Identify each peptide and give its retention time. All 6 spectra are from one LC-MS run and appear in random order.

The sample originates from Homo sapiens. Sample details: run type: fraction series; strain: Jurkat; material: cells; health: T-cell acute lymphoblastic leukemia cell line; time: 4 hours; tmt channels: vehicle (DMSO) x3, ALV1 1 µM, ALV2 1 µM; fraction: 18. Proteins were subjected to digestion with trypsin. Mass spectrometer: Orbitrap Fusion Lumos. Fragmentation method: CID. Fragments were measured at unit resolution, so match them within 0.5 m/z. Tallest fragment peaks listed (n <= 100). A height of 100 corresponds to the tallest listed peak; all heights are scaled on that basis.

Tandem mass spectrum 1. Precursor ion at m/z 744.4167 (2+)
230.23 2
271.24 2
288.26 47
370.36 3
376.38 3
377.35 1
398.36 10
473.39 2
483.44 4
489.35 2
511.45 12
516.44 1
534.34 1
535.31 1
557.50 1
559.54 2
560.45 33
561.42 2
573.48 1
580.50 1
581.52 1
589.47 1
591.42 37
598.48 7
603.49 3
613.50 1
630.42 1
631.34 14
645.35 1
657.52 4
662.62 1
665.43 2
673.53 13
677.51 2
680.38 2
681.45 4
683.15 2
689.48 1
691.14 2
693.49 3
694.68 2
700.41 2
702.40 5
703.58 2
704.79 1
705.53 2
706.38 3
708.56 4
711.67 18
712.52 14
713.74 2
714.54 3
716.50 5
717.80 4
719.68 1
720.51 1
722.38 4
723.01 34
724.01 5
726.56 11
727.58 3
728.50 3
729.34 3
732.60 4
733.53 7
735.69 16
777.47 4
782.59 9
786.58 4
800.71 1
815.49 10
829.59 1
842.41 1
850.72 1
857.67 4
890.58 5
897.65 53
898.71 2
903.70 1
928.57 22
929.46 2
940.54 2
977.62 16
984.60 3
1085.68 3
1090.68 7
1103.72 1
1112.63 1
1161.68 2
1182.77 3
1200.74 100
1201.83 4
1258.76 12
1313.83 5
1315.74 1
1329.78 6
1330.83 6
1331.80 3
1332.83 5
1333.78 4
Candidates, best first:
1. [+229.1629]-PAISLADSTDLR, probability 99%
Fragment ions: 1200.74 is b10 | 897.65 is b7 | 288.26 is y2 | 591.42 is y5 | 711.67 is b5 | 735.69 is precursor-H2O²⁺ | 977.62 is y9 | 511.45 is b3 | 398.36 is b2 | 782.59 is b6 | 598.48 is b4 | 1090.68 is y10 | 1313.83 is b11 | 890.58 is y8 | 1201.83 is b10 iso1 | 777.47 is y7 | 483.44 is a3 | 706.38 is y6 | 370.36 is a2 | 1182.77 is b10-H2O | 984.60 is b8 | 693.49 is b5-H2O | 1085.68 is b9 | 489.35 is y9²⁺ | 1161.68 is y11 | 898.71 is b7 iso1 | 271.24 is y2-NH3 | 694.68 is b5-H2O iso1
tR = 97.3 min

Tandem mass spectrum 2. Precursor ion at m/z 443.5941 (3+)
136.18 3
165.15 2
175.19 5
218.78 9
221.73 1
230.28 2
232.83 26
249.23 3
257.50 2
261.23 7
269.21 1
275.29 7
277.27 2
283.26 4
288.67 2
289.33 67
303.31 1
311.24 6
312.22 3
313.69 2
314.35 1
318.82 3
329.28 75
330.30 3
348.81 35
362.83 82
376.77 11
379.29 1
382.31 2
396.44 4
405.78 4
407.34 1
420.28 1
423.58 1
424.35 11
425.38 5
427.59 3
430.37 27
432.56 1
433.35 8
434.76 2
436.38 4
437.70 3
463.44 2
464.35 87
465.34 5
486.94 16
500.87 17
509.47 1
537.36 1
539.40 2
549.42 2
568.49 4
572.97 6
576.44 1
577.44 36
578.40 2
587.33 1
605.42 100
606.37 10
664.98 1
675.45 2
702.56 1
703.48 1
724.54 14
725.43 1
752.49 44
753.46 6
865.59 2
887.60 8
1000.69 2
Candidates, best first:
1. [+229.1629]-PHLFYIPGR, probability 99%
Fragment ions: 605.42 is y5 | 464.35 is b2 | 362.83 is b4²⁺ | 329.28 is y3 | 289.33 is b3²⁺ | 752.49 is y6 | 577.44 is b3 | 232.83 is b2²⁺ | 500.87 is b6²⁺ | 724.54 is b4 | 424.35 is y7-H2O²⁺ or y4-H2O | 376.77 is y6²⁺ | 606.37 is y5 iso1 | 433.35 is y7²⁺ | 887.60 is b5 | 753.46 is y6 iso1 | 311.24 is y3-H2O | 175.19 is y1 | 465.34 is b2 iso1 | 436.38 is a2 | 136.18 is imm(Y) | 437.70 is precursor-H2O³⁺ | 578.40 is b3 iso1 | 165.15 is y3²⁺ | 865.59 is y7 | 1000.69 is b6 | 725.43 is b4 iso1
tR = 92.2 min

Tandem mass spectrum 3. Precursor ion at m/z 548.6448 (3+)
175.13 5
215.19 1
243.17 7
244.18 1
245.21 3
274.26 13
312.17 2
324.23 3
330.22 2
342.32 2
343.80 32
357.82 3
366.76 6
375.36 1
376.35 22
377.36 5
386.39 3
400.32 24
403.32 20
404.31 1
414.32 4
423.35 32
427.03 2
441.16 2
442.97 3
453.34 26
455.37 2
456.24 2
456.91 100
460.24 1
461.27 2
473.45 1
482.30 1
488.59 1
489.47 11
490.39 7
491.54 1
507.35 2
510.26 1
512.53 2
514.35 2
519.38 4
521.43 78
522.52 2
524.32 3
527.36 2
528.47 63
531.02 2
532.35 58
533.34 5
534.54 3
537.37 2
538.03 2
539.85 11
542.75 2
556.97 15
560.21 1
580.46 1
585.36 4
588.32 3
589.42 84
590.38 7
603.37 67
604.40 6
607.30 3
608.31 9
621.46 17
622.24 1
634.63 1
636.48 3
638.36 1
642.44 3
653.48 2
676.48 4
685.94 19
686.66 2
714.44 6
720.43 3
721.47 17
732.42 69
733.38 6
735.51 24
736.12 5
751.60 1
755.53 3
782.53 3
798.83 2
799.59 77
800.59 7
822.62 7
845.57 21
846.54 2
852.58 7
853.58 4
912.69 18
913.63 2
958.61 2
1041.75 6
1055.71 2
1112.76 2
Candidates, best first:
1. [+229.1629]-PYVPLLEAEEVR, probability 99%
Fragment ions: 456.91 is b6²⁺ | 589.42 is b3 | 521.43 is b7²⁺ | 799.59 is b5 | 732.42 is y6 | 603.37 is y5 | 528.47 is y9²⁺ | 532.35 is y4 | 423.35 is y7²⁺ | 343.80 is b4²⁺ | 400.32 is b5²⁺ | 735.51 is b11²⁺ | 845.57 is y7 | 403.32 is y3 | 685.94 is b10²⁺ | 912.69 is b6 | 621.46 is b9²⁺ | 556.97 is b8²⁺ | 274.26 is y2 | 800.59 is b5 iso1 | 590.38 is b3 iso1 | 604.40 is y5 iso1 | 714.44 is y6-H2O | 733.38 is y6 iso1 | 1041.75 is b7 | 366.76 is y6²⁺ | 533.34 is y4 iso1 | 175.13 is y1 | 585.36 is y5-H2O | 913.63 is b6 iso1 | 958.61 is y8 | 846.54 is y7 iso1 | 1112.76 is b8 | 404.31 is y3 iso1
tR = 159.7 min

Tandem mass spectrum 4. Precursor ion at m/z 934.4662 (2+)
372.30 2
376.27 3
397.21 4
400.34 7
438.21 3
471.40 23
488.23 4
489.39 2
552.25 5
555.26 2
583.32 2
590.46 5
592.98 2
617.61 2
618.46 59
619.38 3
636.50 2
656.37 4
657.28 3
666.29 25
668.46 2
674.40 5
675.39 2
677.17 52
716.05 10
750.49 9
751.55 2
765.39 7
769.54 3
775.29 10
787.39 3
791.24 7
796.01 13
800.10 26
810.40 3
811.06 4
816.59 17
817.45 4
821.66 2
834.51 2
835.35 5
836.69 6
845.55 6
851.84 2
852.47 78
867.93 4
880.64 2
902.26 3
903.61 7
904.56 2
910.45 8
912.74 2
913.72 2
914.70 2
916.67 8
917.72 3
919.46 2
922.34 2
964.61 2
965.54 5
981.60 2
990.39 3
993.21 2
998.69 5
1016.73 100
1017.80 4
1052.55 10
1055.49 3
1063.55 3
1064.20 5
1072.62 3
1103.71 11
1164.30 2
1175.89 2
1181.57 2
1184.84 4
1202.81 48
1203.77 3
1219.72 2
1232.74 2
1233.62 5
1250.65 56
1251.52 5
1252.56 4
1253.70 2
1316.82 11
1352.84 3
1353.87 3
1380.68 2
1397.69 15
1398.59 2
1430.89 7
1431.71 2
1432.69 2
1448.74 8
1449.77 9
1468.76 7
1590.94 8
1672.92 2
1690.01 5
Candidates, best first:
1. [+229.1629]-GIAFPTSISVNNC[+57.0215]VC[+57.0215], probability 99%
Fragment ions: 1016.73 is b8 | 852.47 is y7 | 618.46 is b4 | 1250.65 is y11 | 1202.81 is b10 | 666.29 is y5 | 471.40 is b3 | 816.59 is b6 | 1397.69 is y12 | 1103.71 is b9 | 1316.82 is b11 | 1052.55 is y9 | 1590.94 is b13 | 1430.89 is b12 | 903.61 is b7 | 400.34 is b2 | 765.39 is y6 | 1468.76 is y13 | 1251.52 is y11 iso1 | 998.69 is b8-H2O | 835.35 is y7-NH3 | 965.54 is y8 | 1690.01 is b14 | 1233.62 is y11-NH3 | 552.25 is y4 | 590.46 is a4 | 1184.84 is b10-H2O | 1017.80 is b8 iso1 | 817.45 is b6 iso1 | 1203.77 is b10 iso1 | 619.38 is b4 iso1 | 438.21 is y3 | 1431.71 is b12 iso1 | 1380.68 is y12-NH3 | 1398.59 is y12 iso1 | 372.30 is a2 | 904.56 is b7 iso1 | 1672.92 is b14-NH3
tR = 176.3 min

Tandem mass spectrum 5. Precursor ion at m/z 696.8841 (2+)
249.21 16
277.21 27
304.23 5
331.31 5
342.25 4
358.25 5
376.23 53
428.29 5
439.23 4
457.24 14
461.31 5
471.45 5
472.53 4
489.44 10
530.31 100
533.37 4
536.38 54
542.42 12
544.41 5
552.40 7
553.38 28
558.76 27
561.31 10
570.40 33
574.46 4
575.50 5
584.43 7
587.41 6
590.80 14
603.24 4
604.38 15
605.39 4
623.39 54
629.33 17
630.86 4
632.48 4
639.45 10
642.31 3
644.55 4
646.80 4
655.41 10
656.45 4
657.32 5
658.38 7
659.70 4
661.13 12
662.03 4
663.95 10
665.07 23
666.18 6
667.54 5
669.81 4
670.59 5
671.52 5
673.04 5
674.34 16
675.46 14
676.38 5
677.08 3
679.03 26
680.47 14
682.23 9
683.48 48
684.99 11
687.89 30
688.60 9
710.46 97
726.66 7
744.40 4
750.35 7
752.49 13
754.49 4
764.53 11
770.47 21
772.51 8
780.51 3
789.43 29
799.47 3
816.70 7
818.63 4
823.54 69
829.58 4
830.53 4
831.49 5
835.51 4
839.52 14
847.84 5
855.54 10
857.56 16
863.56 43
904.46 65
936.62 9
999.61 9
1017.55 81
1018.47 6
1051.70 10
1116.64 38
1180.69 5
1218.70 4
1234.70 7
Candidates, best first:
1. LVEDILSSC[+57.0215]K[+229.1629], probability 99%
Fragment ions: 710.46 is y4 | 1017.55 is b9 | 823.54 is y5 | 536.38 is y2 | 623.39 is y3 | 376.23 is y1 | 683.48 is b6 | 570.40 is b5 | 687.89 is precursor-H2O²⁺ | 770.47 is b7 | 857.56 is b8 | 839.52 is b8-H2O | 590.80 is y8²⁺ | 457.24 is b4 | 752.49 is b7-H2O | 542.42 is a5 | 1051.70 is y7 | 936.62 is y6 | 999.61 is b9-H2O | 552.40 is b5-H2O | 1018.47 is b9 iso1 | 1180.69 is y8 | 342.25 is b3 | 439.23 is b4-H2O | 829.58 is a8
tR = 78.1 min

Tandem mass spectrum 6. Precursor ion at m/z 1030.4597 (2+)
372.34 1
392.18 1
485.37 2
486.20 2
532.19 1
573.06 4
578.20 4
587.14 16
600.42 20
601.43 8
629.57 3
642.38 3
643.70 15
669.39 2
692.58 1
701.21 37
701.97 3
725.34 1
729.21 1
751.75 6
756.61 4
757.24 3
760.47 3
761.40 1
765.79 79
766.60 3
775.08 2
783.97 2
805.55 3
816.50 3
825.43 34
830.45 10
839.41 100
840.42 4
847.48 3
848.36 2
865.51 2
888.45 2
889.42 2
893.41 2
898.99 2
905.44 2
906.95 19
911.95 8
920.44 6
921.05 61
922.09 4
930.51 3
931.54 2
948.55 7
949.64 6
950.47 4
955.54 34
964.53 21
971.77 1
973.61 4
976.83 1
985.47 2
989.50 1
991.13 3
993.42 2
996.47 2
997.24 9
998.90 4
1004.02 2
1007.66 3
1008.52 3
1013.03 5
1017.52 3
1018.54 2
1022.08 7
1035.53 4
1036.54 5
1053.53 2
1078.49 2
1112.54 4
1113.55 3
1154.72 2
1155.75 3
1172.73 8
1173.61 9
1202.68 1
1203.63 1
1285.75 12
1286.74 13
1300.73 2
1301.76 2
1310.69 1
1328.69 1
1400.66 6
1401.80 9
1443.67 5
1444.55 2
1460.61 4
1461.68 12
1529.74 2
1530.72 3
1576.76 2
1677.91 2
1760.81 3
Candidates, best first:
1. [+229.1629]-AALDC[+57.0215]STSHLDEFYSD, probability 99%
Fragment ions: 765.79 is b12²⁺ | 701.21 is b11²⁺ | 600.42 is b4 | 587.14 is b9²⁺ | 643.70 is b10²⁺ | 1285.75 is b10 | 1172.73 is b9 | 601.43 is b4 iso1 | 948.55 is b7 | 1400.66 is b11 | 1460.61 is y12 | 1035.53 is b8 | 1112.54 is y9 | 760.47 is b5 | 1017.52 is b8-H2O | 1113.55 is y9 iso1 | 930.51 is b7-H2O | 757.24 is y6-H2O | 847.48 is b6 | 642.38 is y5-H2O | 1529.74 is b12 | 1018.54 is b8-H2O iso1 | 888.45 is y7 | 931.54 is b7-H2O iso1 | 848.36 is b6 iso1 | 761.40 is b5 iso1
tR = 102.3 min